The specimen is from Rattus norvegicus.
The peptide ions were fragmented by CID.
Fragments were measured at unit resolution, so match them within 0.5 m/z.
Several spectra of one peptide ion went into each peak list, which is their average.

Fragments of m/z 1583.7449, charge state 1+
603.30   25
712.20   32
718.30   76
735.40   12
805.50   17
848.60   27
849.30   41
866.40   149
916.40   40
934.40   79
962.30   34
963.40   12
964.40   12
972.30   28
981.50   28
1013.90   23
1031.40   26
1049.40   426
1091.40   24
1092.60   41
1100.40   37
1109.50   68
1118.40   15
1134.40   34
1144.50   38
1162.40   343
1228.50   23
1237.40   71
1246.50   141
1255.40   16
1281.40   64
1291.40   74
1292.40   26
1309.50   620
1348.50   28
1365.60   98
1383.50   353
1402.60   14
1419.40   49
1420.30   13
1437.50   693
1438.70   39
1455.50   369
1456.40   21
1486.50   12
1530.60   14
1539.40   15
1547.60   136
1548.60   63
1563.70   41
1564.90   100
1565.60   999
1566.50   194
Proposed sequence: AEHHQDSEDLFKK
ID confidence: 99%
Other contenders: none
Modifications: none
Order not shown by the fragments: A1-E2, Q5-D6, S7-D9
Ion assignments:
603.30   25 [unknown]
712.20   32 [unknown]
718.30   76 [unknown]
735.40   12 [unknown]
805.50   17 [unknown]
848.60   27 [unknown]
849.30   41 [unknown]
866.40   149 [y7]
916.40   40 [b8-H2O]
934.40   79 [unknown]
962.30   34 [unknown]
963.40   12 [unknown]
964.40   12 [unknown]
972.30   28 [unknown]
981.50   28 [unknown]
1013.90   23 [unknown]
1031.40   26 [b9-H2O]
1049.40   426 [b9]
1091.40   24 [unknown]
1092.60   41 [unknown]
1100.40   37 [unknown]
1109.50   68 [y9]
1118.40   15 [unknown]
1134.40   34 [unknown]
1144.50   38 [b10-H2O]
1162.40   343 [b10]
1228.50   23 [unknown]
1237.40   71 [unknown]
1246.50   141 [y10]
1255.40   16 [unknown]
1281.40   64 [unknown]
1291.40   74 [unknown]
1292.40   26 [unknown]
1309.50   620 [b11]
1348.50   28 [unknown]
1365.60   98 [y11-H2O]
1383.50   353 [y11]
1402.60   14 [unknown]
1419.40   49 [unknown]
1420.30   13 [unknown]
1437.50   693 [b12]
1438.70   39 [b12 isotope]
1455.50   369 [unknown]
1456.40   21 [unknown]
1486.50   12 [unknown]
1530.60   14 [unknown]
1539.40   15 [unknown]
1547.60   136 [unknown]
1548.60   63 [unknown]
1563.70   41 [unknown]
1564.90   100 [unknown]
1565.60   999 [parent-H2O]
1566.50   194 [unknown]